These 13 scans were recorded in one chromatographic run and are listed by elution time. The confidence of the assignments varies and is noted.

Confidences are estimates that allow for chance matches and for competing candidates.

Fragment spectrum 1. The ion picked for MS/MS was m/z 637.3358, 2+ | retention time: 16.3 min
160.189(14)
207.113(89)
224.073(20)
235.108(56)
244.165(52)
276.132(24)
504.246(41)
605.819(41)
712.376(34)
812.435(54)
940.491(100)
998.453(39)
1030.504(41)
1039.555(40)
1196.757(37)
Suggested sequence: SFVQNSRPNPK (prob. 0.90)
Explained peaks: 207.113 is a2 | 235.108 is b2 | 244.165 is y2 | 812.435 is y7 | 940.491 is y8 | 1030.504 is b9 | 1039.555 is y9

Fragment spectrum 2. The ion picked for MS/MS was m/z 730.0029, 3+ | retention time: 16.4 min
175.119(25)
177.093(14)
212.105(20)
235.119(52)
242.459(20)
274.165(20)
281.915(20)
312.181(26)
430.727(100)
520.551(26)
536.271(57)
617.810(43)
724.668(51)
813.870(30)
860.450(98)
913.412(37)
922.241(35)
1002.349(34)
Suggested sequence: HPQSTLSNSNM(ox)DPNLSHHR (prob. 0.90)
Explained peaks: 175.119 is y1 | 212.105 is internal PN | 235.119 is b2 | 312.181 is y2 | 430.727 is y7^2 | 536.271 is y4 | 860.450 is y7 | 913.412 is y16^2

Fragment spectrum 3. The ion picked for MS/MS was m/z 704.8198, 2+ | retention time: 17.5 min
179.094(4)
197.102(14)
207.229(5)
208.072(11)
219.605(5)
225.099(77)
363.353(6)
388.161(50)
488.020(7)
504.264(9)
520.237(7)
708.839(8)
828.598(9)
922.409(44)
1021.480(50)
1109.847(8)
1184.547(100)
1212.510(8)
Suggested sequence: SHYVTDSVSEER (prob. 0.90)
Explained peaks: 197.102 is a2 | 225.099 is b2 | 388.161 is b3 | 520.237 is y4 | 922.409 is y8 | 1021.480 is y9 | 1184.547 is y10

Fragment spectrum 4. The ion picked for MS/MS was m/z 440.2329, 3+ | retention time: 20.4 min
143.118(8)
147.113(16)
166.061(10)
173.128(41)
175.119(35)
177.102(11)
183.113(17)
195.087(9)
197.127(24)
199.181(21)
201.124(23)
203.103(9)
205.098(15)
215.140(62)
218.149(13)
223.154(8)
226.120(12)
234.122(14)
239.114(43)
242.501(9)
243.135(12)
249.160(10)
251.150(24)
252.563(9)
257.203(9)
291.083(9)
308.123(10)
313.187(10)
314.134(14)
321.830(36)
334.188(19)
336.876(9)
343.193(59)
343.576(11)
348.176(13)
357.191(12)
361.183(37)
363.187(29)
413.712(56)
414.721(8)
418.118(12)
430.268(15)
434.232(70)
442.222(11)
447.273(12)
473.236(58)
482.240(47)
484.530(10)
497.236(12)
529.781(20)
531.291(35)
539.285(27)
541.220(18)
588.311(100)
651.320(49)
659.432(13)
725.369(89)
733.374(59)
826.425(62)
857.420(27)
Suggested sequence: ELLHTHGGLGER (prob. 0.99)
Explained peaks: 175.119 is y1 | 195.087 is internal HG | 215.140 is a2 | 223.154 is internal LH-CO | 239.114 is internal HT | 243.135 is b2 | 251.150 is internal LH | 321.830 is y9^3 | 357.191 is b6-H2O^2 | 361.183 is y3 | 363.187 is y7^2 | 413.712 is y8^2 | 434.232 is prec-H2O^3 | 473.236 is y9-H2O^2 | 482.240 is y9^2 | 529.781 is y10-H2O^2 | 531.291 is y5 | 588.311 is y6 | 725.369 is y7 | 826.425 is y8

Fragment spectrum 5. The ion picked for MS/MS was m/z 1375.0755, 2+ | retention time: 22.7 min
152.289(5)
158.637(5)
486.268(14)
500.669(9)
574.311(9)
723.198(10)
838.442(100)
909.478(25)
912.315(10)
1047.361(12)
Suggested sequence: M(ox)YQGAGGEAGGPGASGMDDDAPPASGGAGPK (prob. 0.35); MYQGAGGEAGGPGASGM(ox)DDDAPPASGGAGPK (prob. 0.25); none of these (prob. 0.40)
Explained peaks for the first candidate: 486.268 is y6 | 838.442 is y10 | 909.478 is y11

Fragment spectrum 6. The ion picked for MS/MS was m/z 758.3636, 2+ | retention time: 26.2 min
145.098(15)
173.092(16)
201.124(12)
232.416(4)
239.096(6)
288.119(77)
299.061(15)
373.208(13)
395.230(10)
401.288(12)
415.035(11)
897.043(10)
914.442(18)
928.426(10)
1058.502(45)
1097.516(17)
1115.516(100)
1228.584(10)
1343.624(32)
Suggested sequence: TADLGGSSTTTEFTK (prob. 0.90)
Explained peaks: 145.098 is a2 | 173.092 is b2 | 288.119 is b3 | 395.230 is y3 | 914.442 is y8 | 1058.502 is y10 | 1097.516 is y11-H2O | 1115.516 is y11 | 1228.584 is y12 | 1343.624 is y13

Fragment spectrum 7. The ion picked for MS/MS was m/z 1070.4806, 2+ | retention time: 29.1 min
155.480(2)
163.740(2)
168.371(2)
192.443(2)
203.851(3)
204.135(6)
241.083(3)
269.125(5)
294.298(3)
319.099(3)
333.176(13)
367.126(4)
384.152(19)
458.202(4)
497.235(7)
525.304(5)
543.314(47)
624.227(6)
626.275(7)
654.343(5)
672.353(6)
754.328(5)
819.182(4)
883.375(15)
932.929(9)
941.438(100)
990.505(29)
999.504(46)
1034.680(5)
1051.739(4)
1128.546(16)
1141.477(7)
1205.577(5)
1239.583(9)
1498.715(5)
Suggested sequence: EEPGNDLEQEPETEPIEGK (prob. 0.90)
Explained peaks: 204.135 is y2 | 241.083 is b2-H2O | 269.125 is internal PGN | 333.176 is y3 | 384.152 is internal PGND | 497.235 is internal PGNDL | 525.304 is y5-H2O | 543.314 is y5 | 624.227 is b6-H2O | 626.275 is internal PGNDLE | 654.343 is y6-H2O | 672.353 is y6 | 932.929 is y17-NH3^2 | 941.438 is y17^2 | 999.504 is y9 | 1128.546 is y10 | 1141.477 is b10 | 1239.583 is y11-NH3 | 1498.715 is y13

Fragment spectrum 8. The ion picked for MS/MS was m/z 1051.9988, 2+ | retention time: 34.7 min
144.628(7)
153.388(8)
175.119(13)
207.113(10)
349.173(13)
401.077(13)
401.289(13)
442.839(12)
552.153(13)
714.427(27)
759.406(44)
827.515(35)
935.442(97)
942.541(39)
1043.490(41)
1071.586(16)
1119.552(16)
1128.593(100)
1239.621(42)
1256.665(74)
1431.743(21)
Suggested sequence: SENSDNSLQGEDINAQILR (prob. 0.90)
Explained peaks: 175.119 is y1 | 401.289 is y3 | 714.427 is y6 | 827.515 is y7 | 942.541 is y8 | 1043.490 is prec-NH3^2 | 1071.586 is y9 | 1128.593 is y10 | 1256.665 is y11

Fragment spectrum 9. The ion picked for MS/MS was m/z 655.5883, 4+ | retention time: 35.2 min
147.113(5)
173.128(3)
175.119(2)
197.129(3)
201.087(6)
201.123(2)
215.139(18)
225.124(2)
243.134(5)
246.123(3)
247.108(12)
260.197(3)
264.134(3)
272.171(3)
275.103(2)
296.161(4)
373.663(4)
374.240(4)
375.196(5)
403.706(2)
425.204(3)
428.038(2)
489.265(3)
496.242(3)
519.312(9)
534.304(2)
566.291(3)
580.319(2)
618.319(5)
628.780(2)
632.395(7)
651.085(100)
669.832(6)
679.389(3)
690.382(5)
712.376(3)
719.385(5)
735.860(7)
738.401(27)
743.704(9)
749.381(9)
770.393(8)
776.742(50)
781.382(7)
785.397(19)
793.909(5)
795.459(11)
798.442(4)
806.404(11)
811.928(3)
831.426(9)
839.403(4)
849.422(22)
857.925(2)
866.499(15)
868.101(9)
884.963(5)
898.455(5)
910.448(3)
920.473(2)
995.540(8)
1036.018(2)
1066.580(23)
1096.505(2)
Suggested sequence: QYDGSGRPYPRPLVQVGPYDNLK (prob. 0.99)
Explained peaks: 147.113 is y1 | 260.197 is y2 | 264.134 is a2 | 275.103 is b2-NH3 | 373.663 is b7-H2O^2 | 374.240 is y3 | 375.196 is y6^2 | 403.706 is y7^2 | 489.265 is y4 | 651.085 is prec-H2O^4 | 690.382 is y18^3 | 719.385 is y19^3 | 735.860 is b13-NH3^2 | 738.401 is y20^3 | 749.381 is y6 | 776.742 is y21^3 | 785.397 is b14-NH3^2 | 793.909 is b14^2 | 798.442 is y14^2 | 806.404 is y7 | 849.422 is b15-NH3^2
Probable co-eluting peptide: EIAEAYLGTTIK (2+), giving 243.134 is b2 | 519.312 is y5 | 632.395 is y6 | 795.459 is y7 | 866.499 is y8 | 995.540 is y9 | 1066.580 is y10

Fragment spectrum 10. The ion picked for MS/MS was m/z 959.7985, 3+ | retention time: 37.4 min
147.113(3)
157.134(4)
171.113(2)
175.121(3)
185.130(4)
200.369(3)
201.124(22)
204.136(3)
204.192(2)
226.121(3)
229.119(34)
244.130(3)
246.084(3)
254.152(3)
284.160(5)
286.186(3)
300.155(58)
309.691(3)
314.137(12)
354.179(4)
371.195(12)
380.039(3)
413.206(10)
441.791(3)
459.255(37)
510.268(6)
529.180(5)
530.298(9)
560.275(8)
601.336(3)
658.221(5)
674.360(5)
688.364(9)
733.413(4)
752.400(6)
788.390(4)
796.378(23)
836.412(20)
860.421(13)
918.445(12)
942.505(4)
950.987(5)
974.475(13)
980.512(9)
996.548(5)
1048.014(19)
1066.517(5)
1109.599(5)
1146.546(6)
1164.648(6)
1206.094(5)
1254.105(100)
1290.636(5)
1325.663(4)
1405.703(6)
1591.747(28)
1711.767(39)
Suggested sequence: DLAAPTDVFIDKPPTGESSTM(ox)SAAPGTGK (prob. 0.90)
Explained peaks: 147.113 is y1 | 157.134 is internal LA-CO | 185.130 is internal LA | 201.124 is a2 | 204.136 is y2 | 226.121 is internal APG | 229.119 is b2 | 244.130 is internal DK | 300.155 is b3 | 314.137 is internal PTD | 371.195 is b4 | 413.206 is internal PTDV | 459.255 is y5 | 530.298 is y6 | 560.275 is internal PTDVF | 601.336 is y7 | 688.364 is y8 | 796.378 is y17^2 | 860.421 is y18^2 | 918.445 is y10-H2O | 974.475 is y20^2 | 1048.014 is y21^2 | 1146.546 is y23-NH3^2 | 1254.105 is y25^2 | 1591.747 is y17

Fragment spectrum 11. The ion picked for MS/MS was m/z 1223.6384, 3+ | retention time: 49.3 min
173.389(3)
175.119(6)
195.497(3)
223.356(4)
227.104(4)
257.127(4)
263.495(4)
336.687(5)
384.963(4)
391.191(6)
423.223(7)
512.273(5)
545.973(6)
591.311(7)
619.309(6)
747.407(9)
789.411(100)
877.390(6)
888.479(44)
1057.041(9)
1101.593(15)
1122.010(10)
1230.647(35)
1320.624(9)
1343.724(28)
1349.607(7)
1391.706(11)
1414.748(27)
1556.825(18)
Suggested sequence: VSGFDIKPPVESVVNLDMNAAAAIENVVPTSLSER (prob. 0.90)
Explained peaks: 175.119 is y1 | 257.127 is internal NAA | 391.191 is b4 | 423.223 is internal PPVE | 512.273 is b10-NH3^2 | 591.311 is y5 | 619.309 is b6 | 747.407 is b7 | 789.411 is y7 | 888.479 is y8 | 1057.041 is b20^2 | 1101.593 is y10 | 1230.647 is y11 | 1343.724 is y12 | 1414.748 is y13 | 1556.825 is y15

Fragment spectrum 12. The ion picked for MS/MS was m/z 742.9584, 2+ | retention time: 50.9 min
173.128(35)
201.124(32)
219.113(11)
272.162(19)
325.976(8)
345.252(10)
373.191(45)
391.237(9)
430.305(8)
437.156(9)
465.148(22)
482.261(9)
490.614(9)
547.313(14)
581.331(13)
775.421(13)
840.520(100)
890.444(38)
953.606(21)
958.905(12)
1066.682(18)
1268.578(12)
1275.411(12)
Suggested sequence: TVAFLLPAIEAVIK (prob. 0.90)
Explained peaks: 173.128 is a2 | 201.124 is b2 | 219.113 is internal AF | 272.162 is b3 | 430.305 is y4 | 482.261 is internal PAIEA | 581.331 is internal PAIEAV | 840.520 is y8 | 953.606 is y9 | 1066.682 is y10

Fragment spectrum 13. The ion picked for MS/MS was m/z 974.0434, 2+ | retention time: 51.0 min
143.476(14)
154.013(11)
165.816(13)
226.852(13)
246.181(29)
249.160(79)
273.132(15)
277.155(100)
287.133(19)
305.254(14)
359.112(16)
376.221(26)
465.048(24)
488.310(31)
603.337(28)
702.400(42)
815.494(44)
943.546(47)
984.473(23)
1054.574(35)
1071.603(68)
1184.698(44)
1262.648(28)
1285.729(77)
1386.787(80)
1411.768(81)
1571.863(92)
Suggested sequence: YLVGQTTLQQLVDELVK (prob. 0.99)
Explained peaks: 246.181 is y2 | 249.160 is a2 | 277.155 is b2 | 287.133 is internal GQT | 376.221 is b3 | 488.310 is y4 | 603.337 is y5 | 702.400 is y6 | 815.494 is y7 | 943.546 is y8 | 1054.574 is y9-NH3 | 1071.603 is y9 | 1184.698 is y10 | 1285.729 is y11 | 1386.787 is y12 | 1571.863 is y14

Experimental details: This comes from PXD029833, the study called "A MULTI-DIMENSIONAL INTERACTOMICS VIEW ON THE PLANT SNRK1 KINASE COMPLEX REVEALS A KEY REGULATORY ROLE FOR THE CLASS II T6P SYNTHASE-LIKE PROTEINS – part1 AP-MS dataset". The specimen is from Arabidopsis thaliana. The study maps the protein interaction landscape of the plant SnRK1 kinase complex in Arabidopsis. This part holds affinity purification–mass spectrometry runs of GSrhino-tagged SnRK1 subunits and interactors, expressed in cell cultures or seedlings, with some experiments using DSP cross-linking or digitonin. The protein sample was treated with trypsin for digestion.